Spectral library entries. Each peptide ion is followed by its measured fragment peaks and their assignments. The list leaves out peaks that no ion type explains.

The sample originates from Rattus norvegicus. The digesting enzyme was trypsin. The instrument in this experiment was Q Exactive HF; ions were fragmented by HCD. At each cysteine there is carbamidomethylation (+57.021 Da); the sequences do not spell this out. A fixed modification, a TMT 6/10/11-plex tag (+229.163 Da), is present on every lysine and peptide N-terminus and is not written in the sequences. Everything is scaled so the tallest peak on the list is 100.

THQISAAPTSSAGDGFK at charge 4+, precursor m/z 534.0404
[101.072, 11] <Imm-Q>,
[110.072, 12] <Imm-H>,
[120.081, 25] <Imm-F>,
[230.170, 60] <cleaved tag>,
[298.672, 10] <b3++>,
[311.171, 16] <QIS-H2O internal>,
[329.183, 10] <QIS internal>,
[376.276, 100] <y1>,
[425.244, 15] <b6-H2O++>,
[468.277, 8] <b2>,
[469.767, 31] <b7++>,
[506.316, 8] <y2-NH3>,
[523.347, 19] <y2>,
[562.355, 12] <y3-H2O>,
[580.366, 30] <y3>,
[692.391, 9] <b4-NH3>,
[752.414, 16] <y5>,
[867.485, 11] <b6>,
[910.538, 34] <a7>,
[938.527, 28] <b7>
Estimated probability: 99%

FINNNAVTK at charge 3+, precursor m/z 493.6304
[120.081, 24] <Imm-F>,
[229.093, 4] <NN internal>,
[230.171, 56] <cleaved tag>,
[376.276, 68] <y1>,
[377.237, 20] <b1>,
[477.325, 100] <y2>,
[490.324, 24] <b2>,
[576.393, 39] <y3>,
[604.368, 26] <b3>,
[647.427, 7] <y4>,
[701.379, 5] <b4-NH3>,
[718.410, 31] <b4>,
[815.423, 7] <b5-NH3>,
[832.456, 14] <b5>,
[903.482, 8] <b6>
Estimated probability: 99%

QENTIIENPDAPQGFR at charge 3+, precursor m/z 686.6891
[102.055, 12] <Imm-E>,
[175.119, 16] <y1>,
[230.171, 94] <cleaved tag>,
[357.178, 23] <IEN internal>,
[444.222, 17] <y8++>,
[604.320, 40] <y5>,
[675.357, 78] <y6>,
[684.353, 29] <b4-H2O>,
[702.363, 100] <b4>,
[790.386, 19] <y7>,
[797.436, 10] <b5-H2O>,
[815.447, 83] <b5>,
[887.438, 65] <y8>,
[928.530, 22] <b6>,
[1001.482, 18] <y9>,
[1057.572, 19] <b7>,
[1130.526, 18] <y10>,
[1243.601, 10] <y11>
Estimated probability: 99%

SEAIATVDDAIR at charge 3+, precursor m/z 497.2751
[102.055, 6] <Imm-E>,
[155.082, 13] <AT-H2O internal>,
[173.093, 5] <AT internal>,
[173.129, 18] <TV-CO internal>,
[175.119, 21] <y1>,
[183.113, 7] <TV-H2O internal>,
[201.124, 5] <TV internal>,
[230.171, 22] <cleaved tag>,
[302.100, 6] <DDA internal>,
[359.241, 26] <y3>,
[446.245, 26] <b2>,
[474.268, 28] <y4>,
[489.287, 8] <a3>,
[517.283, 100] <b3>,
[589.295, 70] <y5>,
[602.373, 10] <a4>,
[630.368, 58] <b4>,
[688.364, 25] <y6>,
[701.405, 26] <b5>,
[784.442, 12] <b6-H2O>,
[789.413, 26] <y7>,
[802.456, 8] <b6>,
[842.441, 14] <y8-H2O>,
[860.450, 14] <y8>
Estimated probability: 99%

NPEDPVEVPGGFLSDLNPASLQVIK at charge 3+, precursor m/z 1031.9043
[212.103, 12] <NP internal>,
[230.171, 6] <cleaved tag>,
[256.130, 3] <PAS internal>,
[316.151, 4] <LSD internal>,
[326.172, 5] <PVE internal>,
[344.214, 11] <b1>,
[359.171, 13] <PGGF internal>,
[370.175, 3] <NPAS internal>,
[376.276, 37] <y1>,
[472.255, 13] <PGGFL internal>,
[489.362, 35] <y2>,
[497.273, 5] <PASLQ internal>,
[542.849, 12] <y8++>,
[559.289, 8] <PGGFLS internal>,
[570.306, 7] <b3>,
[588.429, 26] <y3>,
[685.336, 53] <b4>,
[716.487, 31] <y4>,
[829.567, 12] <y5>,
[881.462, 13] <b6>,
[916.608, 14] <y6>,
[987.639, 5] <y7>,
[993.068, 4] <y17++>,
[1010.502, 51] <b7>,
[1081.568, 8] <a8>,
[1084.695, 65] <y8>,
[1109.569, 100] <b8>,
[1198.726, 16] <y9>,
[1467.734, 5] <b12>,
[1513.871, 4] <y12>,
[1580.805, 4] <b13>,
[2010.010, 4] <b17>
Estimated probability: 99%

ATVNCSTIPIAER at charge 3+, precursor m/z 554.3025
[102.055, 44] <Imm-E>,
[112.087, 20] <Imm-R-NH3>,
[133.044, 20] <Imm-C(cam)>,
[158.092, 13] <y1-NH3>,
[175.119, 86] <y1>,
[230.170, 91] <cleaved tag>,
[293.172, 13] <y5++>,
[473.326, 9] <a3>,
[501.323, 33] <b3>,
[585.337, 100] <y5>,
[615.374, 30] <b4>,
[698.422, 9] <y6>,
[799.462, 12] <y7>,
[886.506, 9] <y8>,
[945.472, 16] <b7-H2O>
Estimated probability: 98%